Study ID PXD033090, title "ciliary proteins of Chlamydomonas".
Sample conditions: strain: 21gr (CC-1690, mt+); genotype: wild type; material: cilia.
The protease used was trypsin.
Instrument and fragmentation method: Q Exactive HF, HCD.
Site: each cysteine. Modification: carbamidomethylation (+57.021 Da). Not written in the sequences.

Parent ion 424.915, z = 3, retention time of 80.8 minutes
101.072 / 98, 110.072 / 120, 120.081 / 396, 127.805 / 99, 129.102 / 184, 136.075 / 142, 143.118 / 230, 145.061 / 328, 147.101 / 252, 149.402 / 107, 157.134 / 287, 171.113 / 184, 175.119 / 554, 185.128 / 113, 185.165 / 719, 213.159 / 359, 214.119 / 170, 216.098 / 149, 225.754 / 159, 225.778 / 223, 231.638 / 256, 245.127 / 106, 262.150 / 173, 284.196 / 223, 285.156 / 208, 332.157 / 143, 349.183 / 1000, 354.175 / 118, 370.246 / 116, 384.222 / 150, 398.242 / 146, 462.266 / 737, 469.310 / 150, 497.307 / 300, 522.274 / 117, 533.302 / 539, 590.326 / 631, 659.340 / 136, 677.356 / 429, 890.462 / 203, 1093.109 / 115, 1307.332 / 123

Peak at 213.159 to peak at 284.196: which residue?
The two peaks differ by 71.037; this matches alanine (A), residue mass 71.037.

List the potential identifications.
VLAVGGVSGALSSR (near certain)

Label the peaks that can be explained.
- 143.12: int(AV-CO)
- 145.06: int(SG)
- 157.13: int(LA-CO)
- 171.11: int(AV)
- 175.12: y1
- 185.13: int(LA)
- 185.17: a2
- 213.16: b2
- 214.12: int(VGG)
- 216.10: int(SGA)
- 231.64: y4^2+
- 245.13: y2-NH3
- 262.15: y2
- 284.20: b3
- 285.16: int(AVGG)
- 332.16: y3-NH3
- 349.18: y3
- 462.27: y4
- 469.31: a6
- 497.31: b6
- 522.27: y12-NH3^2+
- 533.30: y5
- 590.33: y6
- 659.34: y7-H2O
- 677.36: y7
- 890.46: y10

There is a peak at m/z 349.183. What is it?
The peak at m/z 349.183 belongs to y3, i.e. the last 3 residues (SSR), charge 1+.

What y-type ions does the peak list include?
y1, y2, y3, y4, y5, y6, y7 and y10.